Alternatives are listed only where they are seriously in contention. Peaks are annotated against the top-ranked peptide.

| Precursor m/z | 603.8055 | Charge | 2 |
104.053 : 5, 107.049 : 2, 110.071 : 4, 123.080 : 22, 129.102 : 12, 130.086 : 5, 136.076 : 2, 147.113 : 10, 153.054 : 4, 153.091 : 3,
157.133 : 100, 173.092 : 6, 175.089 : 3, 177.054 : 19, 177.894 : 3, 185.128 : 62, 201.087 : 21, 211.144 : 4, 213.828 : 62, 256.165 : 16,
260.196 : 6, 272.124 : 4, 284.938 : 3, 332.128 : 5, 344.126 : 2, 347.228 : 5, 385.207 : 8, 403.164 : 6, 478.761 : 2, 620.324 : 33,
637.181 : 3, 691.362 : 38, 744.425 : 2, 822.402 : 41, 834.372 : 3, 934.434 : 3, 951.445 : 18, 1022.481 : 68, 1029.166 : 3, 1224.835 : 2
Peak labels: 104.053 = M immonium, 129.102 = y1-H2O+, 130.086 = y1-NH3+, 147.113 = y1+, 157.133 = a2+, 173.092 = internal-AE-CO, 185.128 = b2+, 201.087 = internal-AE, 256.165 = b3+, 260.196 = y2+, 332.128 = internal-AEM, 347.228 = y3+, 385.207 = b4+, 403.164 = internal-AEMA, 620.324 = y6+, 691.362 = y7+, 822.402 = y8+, 951.445 = y9+, 1022.481 = y10+
Top candidate: AIAEMAGSESIK
ID confidence: very high, 99%
Formula: C50H87N13O19S | Calculated mass: 1205.5962 Da | Precursor mass error: +0.2 ppm | Share of listed intensity explained: 75% | Bond coverage: 8 of 11 | From protein: Sll1837 protein (sll1837, P73107) | Precursor neutral mass: 1205.596 Da | Residues whose order the peaks leave open: A1-I2, G7-E9

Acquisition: The sample was obtained from Synechocystis sp. PCC 6803. Sample details: strain: PCC 6803 wild type; material: cells; genotype: wild type carrying rhamnose-inducible FLAG-tagged protein plasmid; medium: CD medium, high-density cultivation; time: 24 h after rhamnose induction; extract: anti-FLAG co-immunoprecipitation eluate. Digested with trypsin. Acquisition was done on Q Exactive HF. Fragment m/z values are singly charged equivalents where a charge could be assigned, and as recorded otherwise.